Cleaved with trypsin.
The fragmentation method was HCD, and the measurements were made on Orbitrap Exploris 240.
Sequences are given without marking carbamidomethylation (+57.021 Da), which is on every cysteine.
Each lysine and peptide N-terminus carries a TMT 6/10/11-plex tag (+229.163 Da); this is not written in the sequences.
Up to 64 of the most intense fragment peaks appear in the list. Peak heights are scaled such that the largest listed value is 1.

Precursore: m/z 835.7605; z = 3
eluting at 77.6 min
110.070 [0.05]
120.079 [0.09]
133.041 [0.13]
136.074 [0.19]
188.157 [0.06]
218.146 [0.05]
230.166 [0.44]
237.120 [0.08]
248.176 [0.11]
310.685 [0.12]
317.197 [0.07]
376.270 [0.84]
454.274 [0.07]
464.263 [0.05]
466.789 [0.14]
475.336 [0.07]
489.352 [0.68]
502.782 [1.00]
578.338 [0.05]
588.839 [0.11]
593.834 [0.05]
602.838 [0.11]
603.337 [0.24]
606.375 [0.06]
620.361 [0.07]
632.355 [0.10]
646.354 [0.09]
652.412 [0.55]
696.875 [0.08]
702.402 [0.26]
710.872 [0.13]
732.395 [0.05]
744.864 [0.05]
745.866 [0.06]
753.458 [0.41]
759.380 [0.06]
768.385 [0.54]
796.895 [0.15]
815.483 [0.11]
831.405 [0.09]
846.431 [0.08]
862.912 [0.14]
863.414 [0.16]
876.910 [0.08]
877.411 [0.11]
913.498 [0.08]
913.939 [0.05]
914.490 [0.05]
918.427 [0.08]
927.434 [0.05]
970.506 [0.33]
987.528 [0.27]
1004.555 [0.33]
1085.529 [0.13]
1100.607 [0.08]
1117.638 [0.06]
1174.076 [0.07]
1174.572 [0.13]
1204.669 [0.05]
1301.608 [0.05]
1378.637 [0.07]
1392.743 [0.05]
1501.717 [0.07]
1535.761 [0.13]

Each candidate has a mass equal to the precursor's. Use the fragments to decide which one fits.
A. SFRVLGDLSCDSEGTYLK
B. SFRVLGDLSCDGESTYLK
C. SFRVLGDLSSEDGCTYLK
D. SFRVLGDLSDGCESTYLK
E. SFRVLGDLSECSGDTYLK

SFRVLGDLSSEDGCTYLK (C). The counts of b and y ions that match are 17 for A, 17 for B, 24 for C, 17 for D and 17 for E.

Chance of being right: 0.99
Fragment annotation:
502.782 → b7^2
376.270 → y1
489.352 → y2
652.412 → y3
768.385 → b12^2
230.166 → whole tag
753.458 → y4
970.506 → y6
1004.555 → b7
987.528 → b7-NH3
702.402 → b4-NH3
603.337 → b3-NH3
136.074 → imm. Y
796.895 → b13^2
1085.529 → y7
710.872 → b11^2
133.041 → imm. C(cam)
1535.761 → b12
310.685 → b3^2
877.411 → b14^2 M+1
602.838 → b9^2
815.483 → b5-NH3
646.354 → b10^2
120.079 → imm. F
1100.607 → b8-NH3
876.910 → b14^2
918.427 → b15-H2O^2
620.361 → b3
1501.717 → y11
317.197 → b1
759.380 → b12-H2O^2
1117.638 → b8
927.434 → b15^2
464.263 → b2
1301.608 → y9
1204.669 → b9
593.834 → b9-H2O^2